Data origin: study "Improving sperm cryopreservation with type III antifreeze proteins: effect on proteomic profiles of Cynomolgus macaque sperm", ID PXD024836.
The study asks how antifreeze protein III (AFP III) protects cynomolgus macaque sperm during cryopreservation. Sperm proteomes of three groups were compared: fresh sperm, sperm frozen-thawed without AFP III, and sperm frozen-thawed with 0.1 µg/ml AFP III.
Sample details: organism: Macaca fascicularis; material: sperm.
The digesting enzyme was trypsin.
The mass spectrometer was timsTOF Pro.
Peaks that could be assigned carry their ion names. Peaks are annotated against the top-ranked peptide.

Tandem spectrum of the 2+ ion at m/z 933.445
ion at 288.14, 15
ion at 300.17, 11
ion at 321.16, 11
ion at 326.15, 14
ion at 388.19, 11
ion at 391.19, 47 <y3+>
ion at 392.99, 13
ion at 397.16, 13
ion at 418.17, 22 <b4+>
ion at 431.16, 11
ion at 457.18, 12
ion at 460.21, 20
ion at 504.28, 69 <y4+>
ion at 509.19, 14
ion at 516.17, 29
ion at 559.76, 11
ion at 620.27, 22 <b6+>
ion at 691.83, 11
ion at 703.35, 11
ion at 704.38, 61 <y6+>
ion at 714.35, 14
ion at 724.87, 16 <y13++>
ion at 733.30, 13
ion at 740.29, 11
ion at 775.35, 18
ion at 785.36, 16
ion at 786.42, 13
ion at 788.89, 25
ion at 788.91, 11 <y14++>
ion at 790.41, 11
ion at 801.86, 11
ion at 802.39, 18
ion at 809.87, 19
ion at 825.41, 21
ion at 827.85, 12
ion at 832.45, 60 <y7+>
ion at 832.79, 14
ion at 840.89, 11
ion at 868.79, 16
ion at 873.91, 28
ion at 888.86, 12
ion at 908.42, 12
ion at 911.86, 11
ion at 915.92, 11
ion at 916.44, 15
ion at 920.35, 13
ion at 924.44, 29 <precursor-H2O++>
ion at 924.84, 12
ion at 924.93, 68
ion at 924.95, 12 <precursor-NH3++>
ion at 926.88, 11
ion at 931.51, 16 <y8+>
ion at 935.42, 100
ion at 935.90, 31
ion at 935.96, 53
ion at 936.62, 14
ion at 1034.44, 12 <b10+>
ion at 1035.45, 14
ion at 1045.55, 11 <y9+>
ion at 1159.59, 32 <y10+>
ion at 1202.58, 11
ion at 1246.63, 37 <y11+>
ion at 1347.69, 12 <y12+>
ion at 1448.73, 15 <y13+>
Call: MSAQTTSNNVQSIIESR
Confidence: 99%
Also possible: none found
PTMs: none
Chemical formula: C74H128N24O30S
Theoretical neutral mass: 1864.8949 Da
Bond coverage: 11 of 16
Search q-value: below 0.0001
Termini: one end was not made by the enzyme
Order not fixed by the main ion series: M1-A3, S12-I13, E15-R17